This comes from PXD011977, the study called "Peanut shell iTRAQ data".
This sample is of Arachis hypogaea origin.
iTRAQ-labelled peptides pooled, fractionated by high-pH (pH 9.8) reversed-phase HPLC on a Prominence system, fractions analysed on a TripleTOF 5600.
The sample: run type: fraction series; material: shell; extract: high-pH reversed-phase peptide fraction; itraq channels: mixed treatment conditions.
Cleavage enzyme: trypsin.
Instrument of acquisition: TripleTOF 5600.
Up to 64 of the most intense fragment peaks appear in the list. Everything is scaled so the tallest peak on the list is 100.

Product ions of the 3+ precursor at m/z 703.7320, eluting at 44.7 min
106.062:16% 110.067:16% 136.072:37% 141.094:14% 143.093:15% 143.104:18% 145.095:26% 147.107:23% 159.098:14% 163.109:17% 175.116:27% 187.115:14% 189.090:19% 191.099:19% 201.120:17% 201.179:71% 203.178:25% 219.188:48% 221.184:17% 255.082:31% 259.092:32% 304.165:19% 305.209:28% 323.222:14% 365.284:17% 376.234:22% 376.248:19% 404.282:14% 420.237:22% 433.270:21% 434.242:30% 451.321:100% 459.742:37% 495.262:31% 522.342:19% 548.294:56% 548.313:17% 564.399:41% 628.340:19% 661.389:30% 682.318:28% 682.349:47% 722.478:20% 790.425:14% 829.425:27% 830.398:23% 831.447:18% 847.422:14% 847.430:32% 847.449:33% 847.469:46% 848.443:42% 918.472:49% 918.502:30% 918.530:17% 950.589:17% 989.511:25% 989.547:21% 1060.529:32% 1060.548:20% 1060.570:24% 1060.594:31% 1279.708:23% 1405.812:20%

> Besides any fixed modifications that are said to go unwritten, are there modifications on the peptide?
Yes, it bears an iTRAQ 8-plex tag on the N-terminus and an iTRAQ 8-plex tag on K16.

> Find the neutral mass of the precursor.
Using (m/z − 1.00728) × 3, the mass is 2108.174 Da.

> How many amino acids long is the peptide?
Number of residues: 16.

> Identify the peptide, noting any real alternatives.
[iTRAQ8plex]-AGDIEGAAAVLDSAIK[iTRAQ8plex]
Estimated confidence: very high

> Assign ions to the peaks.
* 305.209 = cleaved tag
* 376.248 = b1
* 433.270 = b2
* 451.321 = y1
* 548.294 = b3
* 564.399 = y2
* 661.389 = b4
* 722.478 = y4
* 790.425 = b5
* 829.425 = b6-H2O
* 847.449 = b6
* 918.472 = b7
* 950.589 = y6
* 989.511 = b8
* 1060.548 = b9

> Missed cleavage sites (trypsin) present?
No site was missed.

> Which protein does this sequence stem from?
Signal recognition particle subunit SRP72 (Ahy_B03g061843, A0A444ZS70), residues 432 to 447.

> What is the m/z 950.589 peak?
Ion y6 is the peak at m/z 950.589: the last 6 residues (LDSAIK), charge 1+.